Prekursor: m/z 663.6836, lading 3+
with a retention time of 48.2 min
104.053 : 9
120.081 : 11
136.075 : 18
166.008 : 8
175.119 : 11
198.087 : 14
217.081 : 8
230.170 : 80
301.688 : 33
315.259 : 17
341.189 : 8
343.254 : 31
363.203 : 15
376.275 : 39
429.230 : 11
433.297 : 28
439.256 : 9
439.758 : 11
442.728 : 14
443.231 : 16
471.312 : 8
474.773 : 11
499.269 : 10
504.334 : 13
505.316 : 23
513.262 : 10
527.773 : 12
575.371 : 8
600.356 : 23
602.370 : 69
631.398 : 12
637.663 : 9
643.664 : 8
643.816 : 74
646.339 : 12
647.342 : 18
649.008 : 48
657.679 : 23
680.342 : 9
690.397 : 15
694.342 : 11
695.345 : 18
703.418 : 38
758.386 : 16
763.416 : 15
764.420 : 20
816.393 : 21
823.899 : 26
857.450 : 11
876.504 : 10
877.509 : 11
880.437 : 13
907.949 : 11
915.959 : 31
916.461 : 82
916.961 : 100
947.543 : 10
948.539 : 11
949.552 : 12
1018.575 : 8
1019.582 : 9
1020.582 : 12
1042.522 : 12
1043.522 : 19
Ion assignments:
ion	m/z
y1+	376.275
y2+	505.316
y3+	602.370
y3++	301.688
y4+	703.418
y10++	695.345
y12++	823.899
b1+	343.254
b2+	471.312
b3+	600.356
b4+	763.416
b5+	876.504
b6+	947.543
b7+	1018.575
a1+	315.259
p-H2O+++	657.679
imm. M	104.053
imm. Y	136.075
intact tag	230.170
b6+ M+1	948.539
b7+ M+1	1019.582
Sequence: (+229.16)-IQEYLAAMDTPEK(+229.16) with a sodium ion in place of a proton (+21.982 Da) (unlocalised)
How sure: 0.90

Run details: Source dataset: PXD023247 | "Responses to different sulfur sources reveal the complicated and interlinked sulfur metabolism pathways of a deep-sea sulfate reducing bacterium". Derived from Oceanidesulfovibrio marinus. Experimental condition: run type: fraction series; strain: CS1; material: cells. The protease here was trypsin. MS/MS on Q Exactive Plus, fragmentation by HCD.